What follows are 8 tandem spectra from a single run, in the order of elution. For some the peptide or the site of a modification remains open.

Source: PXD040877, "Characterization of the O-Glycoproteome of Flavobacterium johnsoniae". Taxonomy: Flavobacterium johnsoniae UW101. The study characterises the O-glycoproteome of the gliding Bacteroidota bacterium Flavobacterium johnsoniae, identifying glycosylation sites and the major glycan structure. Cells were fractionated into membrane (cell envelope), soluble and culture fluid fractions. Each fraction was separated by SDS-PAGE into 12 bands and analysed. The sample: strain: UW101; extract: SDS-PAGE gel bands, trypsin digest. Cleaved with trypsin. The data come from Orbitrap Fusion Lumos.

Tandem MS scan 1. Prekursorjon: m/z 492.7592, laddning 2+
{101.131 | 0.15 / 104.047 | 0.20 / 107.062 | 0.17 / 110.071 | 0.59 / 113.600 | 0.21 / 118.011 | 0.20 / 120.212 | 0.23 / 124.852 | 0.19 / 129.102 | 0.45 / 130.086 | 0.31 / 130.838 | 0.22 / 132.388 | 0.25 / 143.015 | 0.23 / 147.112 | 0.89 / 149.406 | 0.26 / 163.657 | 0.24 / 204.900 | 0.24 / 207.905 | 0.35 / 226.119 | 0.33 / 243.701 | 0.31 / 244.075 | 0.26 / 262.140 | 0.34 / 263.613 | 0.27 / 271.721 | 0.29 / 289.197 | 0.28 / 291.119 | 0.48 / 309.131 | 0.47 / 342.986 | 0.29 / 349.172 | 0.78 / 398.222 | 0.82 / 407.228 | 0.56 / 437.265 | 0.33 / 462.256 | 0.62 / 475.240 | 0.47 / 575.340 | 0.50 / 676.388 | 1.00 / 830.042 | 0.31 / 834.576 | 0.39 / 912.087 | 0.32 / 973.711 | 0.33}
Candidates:
  GNHTIISDK (prob. 99%)
Bonds covered: 7 of 8 | From protein: Hypothetical lipoprotein (Fjoh_0263, A5FNB9) | Specificity: one end was not made by the enzyme | Order not shown by the fragments: G1-N2
What each peak is:
{101.131 | 0.15 [n/a] / 104.047 | 0.20 [n/a] / 107.062 | 0.17 [n/a] / 110.071 | 0.59 [imm. H] / 113.600 | 0.21 [n/a] / 118.011 | 0.20 [n/a] / 120.212 | 0.23 [n/a] / 124.852 | 0.19 [n/a] / 129.102 | 0.45 [y1-H2O] / 130.086 | 0.31 [y1-NH3] / 130.838 | 0.22 [n/a] / 132.388 | 0.25 [n/a] / 143.015 | 0.23 [n/a] / 147.112 | 0.89 [y1] / 149.406 | 0.26 [n/a] / 163.657 | 0.24 [n/a] / 204.900 | 0.24 [n/a] / 207.905 | 0.35 [n/a] / 226.119 | 0.33 [n/a] / 243.701 | 0.31 [n/a] / 244.075 | 0.26 [n/a] / 262.140 | 0.34 [y2] / 263.613 | 0.27 [n/a] / 271.721 | 0.29 [n/a] / 289.197 | 0.28 [n/a] / 291.119 | 0.48 [b3-H2O] / 309.131 | 0.47 [b3] / 342.986 | 0.29 [n/a] / 349.172 | 0.78 [y3] / 398.222 | 0.82 [y7-H2O^2] / 407.228 | 0.56 [y7^2] / 437.265 | 0.33 [n/a] / 462.256 | 0.62 [y4] / 475.240 | 0.47 [n/a] / 575.340 | 0.50 [y5] / 676.388 | 1.00 [y6] / 830.042 | 0.31 [n/a] / 834.576 | 0.39 [n/a] / 912.087 | 0.32 [n/a] / 973.711 | 0.33 [n/a]}

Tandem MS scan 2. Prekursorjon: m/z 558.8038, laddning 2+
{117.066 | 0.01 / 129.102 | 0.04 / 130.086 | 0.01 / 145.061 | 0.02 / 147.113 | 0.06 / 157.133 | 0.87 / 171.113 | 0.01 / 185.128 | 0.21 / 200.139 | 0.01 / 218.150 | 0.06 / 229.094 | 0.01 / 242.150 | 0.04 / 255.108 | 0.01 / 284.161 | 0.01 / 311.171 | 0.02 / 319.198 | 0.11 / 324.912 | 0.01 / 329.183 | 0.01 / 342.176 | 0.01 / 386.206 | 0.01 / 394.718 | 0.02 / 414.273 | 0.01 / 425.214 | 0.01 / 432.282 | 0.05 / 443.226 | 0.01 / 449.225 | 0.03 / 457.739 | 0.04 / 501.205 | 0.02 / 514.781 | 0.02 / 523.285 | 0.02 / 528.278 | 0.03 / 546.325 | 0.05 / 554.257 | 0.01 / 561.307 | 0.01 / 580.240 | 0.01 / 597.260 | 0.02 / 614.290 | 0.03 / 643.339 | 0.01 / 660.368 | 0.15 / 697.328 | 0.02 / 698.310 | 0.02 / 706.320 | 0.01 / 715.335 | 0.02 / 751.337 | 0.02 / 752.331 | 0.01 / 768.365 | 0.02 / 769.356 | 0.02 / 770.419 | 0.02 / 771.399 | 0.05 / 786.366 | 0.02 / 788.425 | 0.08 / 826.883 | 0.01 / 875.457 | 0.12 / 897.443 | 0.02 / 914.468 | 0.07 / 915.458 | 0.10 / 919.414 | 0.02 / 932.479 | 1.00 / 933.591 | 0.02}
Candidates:
  AIGSQNNLTAK (prob. 99%)
Bonds covered: 10 of 10 | From protein: PKD domain containing protein (Fjoh_0604, A5FMD4) | Specificity: one end was not made by the enzyme | Order not shown by the fragments: none
What each peak is:
{117.066 | 0.01 [GS-CO internal] / 129.102 | 0.04 [y1-H2O] / 130.086 | 0.01 [y1-NH3] / 145.061 | 0.02 [GS internal] / 147.113 | 0.06 [y1] / 157.133 | 0.87 [a2] / 171.113 | 0.01 [IG internal] / 185.128 | 0.21 [b2] / 200.139 | 0.01 [y2-H2O] / 218.150 | 0.06 [y2] / 229.094 | 0.01 [NN internal] / 242.150 | 0.04 [b3] / 255.108 | 0.01 [n/a] / 284.161 | 0.01 [n/a] / 311.171 | 0.02 [b4-H2O] / 319.198 | 0.11 [y3] / 324.912 | 0.01 [n/a] / 329.183 | 0.01 [b4] / 342.176 | 0.01 [NNL internal] / 386.206 | 0.01 [y7-NH3^2] / 394.718 | 0.02 [y7^2] / 414.273 | 0.01 [y4-H2O] / 425.214 | 0.01 [n/a] / 432.282 | 0.05 [y4] / 443.226 | 0.01 [NNLT internal] / 449.225 | 0.03 [n/a] / 457.739 | 0.04 [y9-H2O^2] / 501.205 | 0.02 [n/a] / 514.781 | 0.02 [n/a] / 523.285 | 0.02 [y10^2] / 528.278 | 0.03 [n/a] / 546.325 | 0.05 [y5] / 554.257 | 0.01 [b6-NH3] / 561.307 | 0.01 [n/a] / 580.240 | 0.01 [n/a] / 597.260 | 0.02 [n/a] / 614.290 | 0.03 [n/a] / 643.339 | 0.01 [y6-NH3] / 660.368 | 0.15 [y6] / 697.328 | 0.02 [n/a] / 698.310 | 0.02 [n/a] / 706.320 | 0.01 [n/a] / 715.335 | 0.02 [n/a] / 751.337 | 0.02 [n/a] / 752.331 | 0.01 [n/a] / 768.365 | 0.02 [n/a] / 769.356 | 0.02 [n/a] / 770.419 | 0.02 [y7-H2O] / 771.399 | 0.05 [y7-NH3] / 786.366 | 0.02 [n/a] / 788.425 | 0.08 [y7] / 826.883 | 0.01 [n/a] / 875.457 | 0.12 [y8] / 897.443 | 0.02 [n/a] / 914.468 | 0.07 [y9-H2O] / 915.458 | 0.10 [y9-NH3] / 919.414 | 0.02 [n/a] / 932.479 | 1.00 [y9] / 933.591 | 0.02 [n/a]}

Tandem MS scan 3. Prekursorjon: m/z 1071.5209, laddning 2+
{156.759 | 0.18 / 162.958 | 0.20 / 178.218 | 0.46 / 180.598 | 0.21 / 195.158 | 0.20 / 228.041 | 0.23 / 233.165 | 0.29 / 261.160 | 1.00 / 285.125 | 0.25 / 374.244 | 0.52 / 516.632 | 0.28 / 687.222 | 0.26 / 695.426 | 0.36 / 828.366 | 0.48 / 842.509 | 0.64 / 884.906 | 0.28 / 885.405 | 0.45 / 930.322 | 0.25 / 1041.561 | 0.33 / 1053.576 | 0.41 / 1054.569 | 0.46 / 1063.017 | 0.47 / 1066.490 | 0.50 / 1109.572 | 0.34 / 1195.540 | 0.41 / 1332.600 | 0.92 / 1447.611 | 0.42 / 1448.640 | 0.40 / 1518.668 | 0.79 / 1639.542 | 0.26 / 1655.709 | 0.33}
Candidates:
  LFILHADHE(me)QNC(cam)STSTVR (prob. 30%)
  LFILHADHEQNC(cam)STSTVR(me) (prob. 5%)
Localization is not certain.
What each peak is (best match):
{156.759 | 0.18 [n/a] / 162.958 | 0.20 [n/a] / 178.218 | 0.46 [n/a] / 180.598 | 0.21 [n/a] / 195.158 | 0.20 [n/a] / 228.041 | 0.23 [n/a] / 233.165 | 0.29 [a2] / 261.160 | 1.00 [b2] / 285.125 | 0.25 [n/a] / 374.244 | 0.52 [b3] / 516.632 | 0.28 [n/a] / 687.222 | 0.26 [n/a] / 695.426 | 0.36 [b6] / 828.366 | 0.48 [y14^2] / 842.509 | 0.64 [n/a] / 884.906 | 0.28 [y15^2] / 885.405 | 0.45 [y15^2 iso1] / 930.322 | 0.25 [n/a] / 1041.561 | 0.33 [n/a] / 1053.576 | 0.41 [n/a] / 1054.569 | 0.46 [n/a] / 1063.017 | 0.47 [prec-NH3^2] / 1066.490 | 0.50 [n/a] / 1109.572 | 0.34 [n/a] / 1195.540 | 0.41 [y10] / 1332.600 | 0.92 [y11] / 1447.611 | 0.42 [n/a] / 1448.640 | 0.40 [n/a] / 1518.668 | 0.79 [y13] / 1639.542 | 0.26 [n/a] / 1655.709 | 0.33 [y14]}

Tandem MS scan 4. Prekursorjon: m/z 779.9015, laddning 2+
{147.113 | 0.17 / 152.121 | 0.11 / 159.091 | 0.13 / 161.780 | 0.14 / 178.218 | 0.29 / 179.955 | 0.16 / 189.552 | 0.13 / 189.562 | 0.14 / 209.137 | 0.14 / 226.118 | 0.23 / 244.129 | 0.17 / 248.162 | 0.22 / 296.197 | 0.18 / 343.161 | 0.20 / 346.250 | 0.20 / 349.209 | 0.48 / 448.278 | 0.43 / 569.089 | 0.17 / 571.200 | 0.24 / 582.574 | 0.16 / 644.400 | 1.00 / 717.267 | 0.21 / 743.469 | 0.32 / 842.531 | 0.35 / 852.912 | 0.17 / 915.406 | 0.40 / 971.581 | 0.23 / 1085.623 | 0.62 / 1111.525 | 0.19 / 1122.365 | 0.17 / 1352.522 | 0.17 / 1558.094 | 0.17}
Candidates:
  DDDKNEVVPVVTTK (prob. 99%)
Bonds covered: 9 of 13 | From protein: Hypothetical lipoprotein (Fjoh_0248, A5FND4) | Specificity: one end was not made by the enzyme | Order not shown by the fragments: D1-K4, P9-V10
What each peak is:
{147.113 | 0.17 [y1] / 152.121 | 0.11 [n/a] / 159.091 | 0.13 [n/a] / 161.780 | 0.14 [n/a] / 178.218 | 0.29 [n/a] / 179.955 | 0.16 [n/a] / 189.552 | 0.13 [n/a] / 189.562 | 0.14 [n/a] / 209.137 | 0.14 [n/a] / 226.118 | 0.23 [n/a] / 244.129 | 0.17 [DK internal] / 248.162 | 0.22 [y2] / 296.197 | 0.18 [VVP internal] / 343.161 | 0.20 [NEV internal] / 346.250 | 0.20 [n/a] / 349.209 | 0.48 [y3] / 448.278 | 0.43 [y4] / 569.089 | 0.17 [n/a] / 571.200 | 0.24 [b5-NH3] / 582.574 | 0.16 [n/a] / 644.400 | 1.00 [y6] / 717.267 | 0.21 [b6] / 743.469 | 0.32 [y7] / 842.531 | 0.35 [y8] / 852.912 | 0.17 [n/a] / 915.406 | 0.40 [b8] / 971.581 | 0.23 [y9] / 1085.623 | 0.62 [y10] / 1111.525 | 0.19 [b10] / 1122.365 | 0.17 [n/a] / 1352.522 | 0.17 [n/a] / 1558.094 | 0.17 [n/a]}

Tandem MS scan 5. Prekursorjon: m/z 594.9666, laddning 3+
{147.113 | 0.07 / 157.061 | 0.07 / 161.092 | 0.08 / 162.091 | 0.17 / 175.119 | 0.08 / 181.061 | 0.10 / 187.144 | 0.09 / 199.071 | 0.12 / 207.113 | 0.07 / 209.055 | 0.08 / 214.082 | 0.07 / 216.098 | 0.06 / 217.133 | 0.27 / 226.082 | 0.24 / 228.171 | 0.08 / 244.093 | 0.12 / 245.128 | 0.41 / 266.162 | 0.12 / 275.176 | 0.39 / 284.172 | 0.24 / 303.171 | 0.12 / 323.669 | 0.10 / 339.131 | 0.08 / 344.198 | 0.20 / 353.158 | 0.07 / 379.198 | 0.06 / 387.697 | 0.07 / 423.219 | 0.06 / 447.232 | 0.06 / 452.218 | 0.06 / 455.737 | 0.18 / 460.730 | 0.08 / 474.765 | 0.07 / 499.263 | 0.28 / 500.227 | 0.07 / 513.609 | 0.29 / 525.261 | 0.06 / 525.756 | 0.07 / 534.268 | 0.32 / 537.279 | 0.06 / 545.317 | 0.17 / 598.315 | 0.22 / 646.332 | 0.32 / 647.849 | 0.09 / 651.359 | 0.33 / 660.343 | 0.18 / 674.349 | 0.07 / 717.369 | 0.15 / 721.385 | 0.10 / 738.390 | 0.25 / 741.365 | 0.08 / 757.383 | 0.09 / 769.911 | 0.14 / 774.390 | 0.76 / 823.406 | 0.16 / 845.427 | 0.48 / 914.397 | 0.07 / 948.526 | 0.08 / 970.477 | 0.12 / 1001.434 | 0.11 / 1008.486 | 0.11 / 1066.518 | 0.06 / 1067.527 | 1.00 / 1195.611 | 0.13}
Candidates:
  (+26)-IYKQDTYAGAFSQHK (prob. 85%)
Bonds covered: 10 of 14 | From protein: Uncharacterized protein (Fjoh_2067, A5FI73) | Order not shown by the fragments: I1-Y2, K3-D5, S12-Q13
What each peak is:
{147.113 | 0.07 [y1] / 157.061 | 0.07 [n/a] / 161.092 | 0.08 [n/a] / 162.091 | 0.17 [n/a] / 175.119 | 0.08 [n/a] / 181.061 | 0.10 [n/a] / 187.144 | 0.09 [n/a] / 199.071 | 0.12 [n/a] / 207.113 | 0.07 [n/a] / 209.055 | 0.08 [n/a] / 214.082 | 0.07 [n/a] / 216.098 | 0.06 [n/a] / 217.133 | 0.27 [n/a] / 226.082 | 0.24 [n/a] / 228.171 | 0.08 [n/a] / 244.093 | 0.12 [n/a] / 245.128 | 0.41 [n/a] / 266.162 | 0.12 [y2-H2O] / 275.176 | 0.39 [a2] / 284.172 | 0.24 [y2] / 303.171 | 0.12 [b2] / 323.669 | 0.10 [y5^2] / 339.131 | 0.08 [n/a] / 344.198 | 0.20 [n/a] / 353.158 | 0.07 [SQH internal] / 379.198 | 0.06 [b6-H2O^2] / 387.697 | 0.07 [y7^2] / 423.219 | 0.06 [y8^2] / 447.232 | 0.06 [n/a] / 452.218 | 0.06 [n/a] / 455.737 | 0.18 [n/a] / 460.730 | 0.08 [b7-H2O^2] / 474.765 | 0.07 [n/a] / 499.263 | 0.28 [y4] / 500.227 | 0.07 [FSQH internal] / 513.609 | 0.29 [n/a] / 525.261 | 0.06 [n/a] / 525.756 | 0.07 [n/a] / 534.268 | 0.32 [n/a] / 537.279 | 0.06 [n/a] / 545.317 | 0.17 [n/a] / 598.315 | 0.22 [n/a] / 646.332 | 0.32 [y5] / 647.849 | 0.09 [n/a] / 651.359 | 0.33 [n/a] / 660.343 | 0.18 [n/a] / 674.349 | 0.07 [b5] / 717.369 | 0.15 [y6] / 721.385 | 0.10 [n/a] / 738.390 | 0.25 [n/a] / 741.365 | 0.08 [b13-H2O^2] / 757.383 | 0.09 [b6-H2O] / 769.911 | 0.14 [n/a] / 774.390 | 0.76 [y7] / 823.406 | 0.16 [n/a] / 845.427 | 0.48 [y8] / 914.397 | 0.07 [n/a] / 948.526 | 0.08 [n/a] / 970.477 | 0.12 [n/a] / 1001.434 | 0.11 [n/a] / 1008.486 | 0.11 [y9] / 1066.518 | 0.06 [b9] / 1067.527 | 1.00 [n/a] / 1195.611 | 0.13 [n/a]}

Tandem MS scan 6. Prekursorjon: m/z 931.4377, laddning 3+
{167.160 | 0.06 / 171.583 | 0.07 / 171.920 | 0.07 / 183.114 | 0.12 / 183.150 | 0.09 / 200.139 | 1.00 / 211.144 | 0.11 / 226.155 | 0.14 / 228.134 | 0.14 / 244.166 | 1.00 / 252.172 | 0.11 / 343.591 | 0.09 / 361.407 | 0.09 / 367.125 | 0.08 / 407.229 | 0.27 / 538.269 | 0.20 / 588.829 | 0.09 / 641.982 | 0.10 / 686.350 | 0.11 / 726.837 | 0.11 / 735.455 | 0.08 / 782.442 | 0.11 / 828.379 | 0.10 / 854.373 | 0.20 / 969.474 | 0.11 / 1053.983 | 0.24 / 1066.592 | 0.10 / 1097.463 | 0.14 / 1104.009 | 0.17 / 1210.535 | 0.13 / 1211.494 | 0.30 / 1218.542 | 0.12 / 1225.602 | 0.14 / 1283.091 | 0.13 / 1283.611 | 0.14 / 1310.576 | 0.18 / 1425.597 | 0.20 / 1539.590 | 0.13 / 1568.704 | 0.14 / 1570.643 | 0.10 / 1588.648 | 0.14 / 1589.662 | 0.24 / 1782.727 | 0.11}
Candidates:
  NIKNDTPIIGHYDVNNEGSGDMYPK selected as M+1 (prob. 99%)
Bonds covered: 15 of 24 | From protein: Peptidase family M1, membrane alanine aminopeptidase (Fjoh_2867, A5FFZ0) | Order not shown by the fragments: N1-I2, N4-D5, P7-I9, N16-E17, G18-D21, P24-K25
What each peak is:
{167.160 | 0.06 [n/a] / 171.583 | 0.07 [n/a] / 171.920 | 0.07 [n/a] / 183.114 | 0.12 [n/a] / 183.150 | 0.09 [PI-CO internal] / 200.139 | 1.00 [a2] / 211.144 | 0.11 [PI internal] / 226.155 | 0.14 [y2-H2O] / 228.134 | 0.14 [b2] / 244.166 | 1.00 [y2] / 252.172 | 0.11 [n/a] / 343.591 | 0.09 [n/a] / 361.407 | 0.09 [n/a] / 367.125 | 0.08 [n/a] / 407.229 | 0.27 [y3] / 538.269 | 0.20 [y4] / 588.829 | 0.09 [n/a] / 641.982 | 0.10 [n/a] / 686.350 | 0.11 [b6] / 726.837 | 0.11 [n/a] / 735.455 | 0.08 [n/a] / 782.442 | 0.11 [n/a] / 828.379 | 0.10 [n/a] / 854.373 | 0.20 [y8] / 969.474 | 0.11 [b17^2] / 1053.983 | 0.24 [n/a] / 1066.592 | 0.10 [b10] / 1097.463 | 0.14 [y10] / 1104.009 | 0.17 [y20^2] / 1210.535 | 0.13 [n/a] / 1211.494 | 0.30 [y11] / 1218.542 | 0.12 [y22^2] / 1225.602 | 0.14 [n/a] / 1283.091 | 0.13 [n/a] / 1283.611 | 0.14 [n/a] / 1310.576 | 0.18 [y12] / 1425.597 | 0.20 [y13] / 1539.590 | 0.13 [n/a] / 1568.704 | 0.14 [n/a] / 1570.643 | 0.10 [y14-H2O] / 1588.648 | 0.14 [y14] / 1589.662 | 0.24 [y14 iso1] / 1782.727 | 0.11 [y16]}

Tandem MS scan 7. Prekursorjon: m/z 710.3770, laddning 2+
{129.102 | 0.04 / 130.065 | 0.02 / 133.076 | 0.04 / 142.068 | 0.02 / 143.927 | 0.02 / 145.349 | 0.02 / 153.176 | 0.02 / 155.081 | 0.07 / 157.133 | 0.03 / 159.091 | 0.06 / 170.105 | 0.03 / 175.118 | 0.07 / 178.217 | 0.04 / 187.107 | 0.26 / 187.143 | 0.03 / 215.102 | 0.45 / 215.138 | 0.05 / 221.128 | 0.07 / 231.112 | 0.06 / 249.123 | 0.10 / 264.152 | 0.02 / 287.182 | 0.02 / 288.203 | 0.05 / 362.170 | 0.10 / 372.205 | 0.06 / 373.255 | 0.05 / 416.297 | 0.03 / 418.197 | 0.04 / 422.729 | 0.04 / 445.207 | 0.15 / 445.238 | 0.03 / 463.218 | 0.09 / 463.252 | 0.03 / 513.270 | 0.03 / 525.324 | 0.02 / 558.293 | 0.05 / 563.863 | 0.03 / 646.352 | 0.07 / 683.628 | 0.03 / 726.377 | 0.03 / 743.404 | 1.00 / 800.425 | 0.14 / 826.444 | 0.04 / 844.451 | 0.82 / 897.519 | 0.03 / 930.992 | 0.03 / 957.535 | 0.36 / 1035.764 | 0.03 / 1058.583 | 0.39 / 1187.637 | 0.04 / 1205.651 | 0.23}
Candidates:
  AE(me)FTITPGSEVVR (prob. 90%)
Bonds covered: 8 of 12 | From protein: Aconitate hydratase A (Fjoh_1952, A5FII8) | Order not shown by the fragments: A1-E2, G8-E10
What each peak is:
{129.102 | 0.04 [n/a] / 130.065 | 0.02 [n/a] / 133.076 | 0.04 [n/a] / 142.068 | 0.02 [n/a] / 143.927 | 0.02 [n/a] / 145.349 | 0.02 [n/a] / 153.176 | 0.02 [n/a] / 155.081 | 0.07 [PG internal] / 157.133 | 0.03 [n/a] / 159.091 | 0.06 [n/a] / 170.105 | 0.03 [n/a] / 175.118 | 0.07 [y1] / 178.217 | 0.04 [n/a] / 187.107 | 0.26 [a2] / 187.143 | 0.03 [TI-CO internal] / 215.102 | 0.45 [b2] / 215.138 | 0.05 [TI internal] / 221.128 | 0.07 [FT-CO internal] / 231.112 | 0.06 [FT-H2O internal] / 249.123 | 0.10 [FT internal] / 264.152 | 0.02 [n/a] / 287.182 | 0.02 [n/a] / 288.203 | 0.05 [n/a] / 362.170 | 0.10 [b3] / 372.205 | 0.06 [y7^2] / 373.255 | 0.05 [y3] / 416.297 | 0.03 [n/a] / 418.197 | 0.04 [n/a] / 422.729 | 0.04 [y8^2] / 445.207 | 0.15 [b4-H2O] / 445.238 | 0.03 [n/a] / 463.218 | 0.09 [b4] / 463.252 | 0.03 [FTIT internal] / 513.270 | 0.03 [n/a] / 525.324 | 0.02 [n/a] / 558.293 | 0.05 [b5-H2O] / 563.863 | 0.03 [n/a] / 646.352 | 0.07 [y6] / 683.628 | 0.03 [n/a] / 726.377 | 0.03 [y7-NH3] / 743.404 | 1.00 [y7] / 800.425 | 0.14 [n/a] / 826.444 | 0.04 [y8-H2O] / 844.451 | 0.82 [y8] / 897.519 | 0.03 [n/a] / 930.992 | 0.03 [n/a] / 957.535 | 0.36 [y9] / 1035.764 | 0.03 [n/a] / 1058.583 | 0.39 [y10] / 1187.637 | 0.04 [y11-H2O] / 1205.651 | 0.23 [y11]}

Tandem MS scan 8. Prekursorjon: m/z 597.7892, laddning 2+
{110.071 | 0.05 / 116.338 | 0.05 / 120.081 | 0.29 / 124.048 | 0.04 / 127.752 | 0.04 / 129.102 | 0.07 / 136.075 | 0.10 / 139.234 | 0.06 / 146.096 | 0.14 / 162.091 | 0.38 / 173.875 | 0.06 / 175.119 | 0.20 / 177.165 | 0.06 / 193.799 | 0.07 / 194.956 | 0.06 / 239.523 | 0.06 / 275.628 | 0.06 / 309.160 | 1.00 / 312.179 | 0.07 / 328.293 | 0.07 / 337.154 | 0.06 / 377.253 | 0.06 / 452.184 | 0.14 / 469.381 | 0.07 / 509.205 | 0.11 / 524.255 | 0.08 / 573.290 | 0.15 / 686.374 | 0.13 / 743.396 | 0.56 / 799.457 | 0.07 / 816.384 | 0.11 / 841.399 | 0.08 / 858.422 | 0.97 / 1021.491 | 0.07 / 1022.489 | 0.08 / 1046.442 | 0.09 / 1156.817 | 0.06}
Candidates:
  (+26)-FYDGLNFHR (prob. 80%)
What each peak is:
{110.071 | 0.05 [imm. H] / 116.338 | 0.05 [n/a] / 120.081 | 0.29 [imm. F] / 124.048 | 0.04 [n/a] / 127.752 | 0.04 [n/a] / 129.102 | 0.07 [n/a] / 136.075 | 0.10 [imm. Y] / 139.234 | 0.06 [n/a] / 146.096 | 0.14 [a1] / 162.091 | 0.38 [n/a] / 173.875 | 0.06 [n/a] / 175.119 | 0.20 [y1] / 177.165 | 0.06 [n/a] / 193.799 | 0.07 [n/a] / 194.956 | 0.06 [n/a] / 239.523 | 0.06 [n/a] / 275.628 | 0.06 [n/a] / 309.160 | 1.00 [a2] / 312.179 | 0.07 [y2] / 328.293 | 0.07 [n/a] / 337.154 | 0.06 [b2] / 377.253 | 0.06 [n/a] / 452.184 | 0.14 [b3] / 469.381 | 0.07 [n/a] / 509.205 | 0.11 [b4] / 524.255 | 0.08 [n/a] / 573.290 | 0.15 [y4] / 686.374 | 0.13 [y5] / 743.396 | 0.56 [y6] / 799.457 | 0.07 [n/a] / 816.384 | 0.11 [n/a] / 841.399 | 0.08 [y7-NH3] / 858.422 | 0.97 [y7] / 1021.491 | 0.07 [y8] / 1022.489 | 0.08 [y8 iso1] / 1046.442 | 0.09 [n/a] / 1156.817 | 0.06 [n/a]}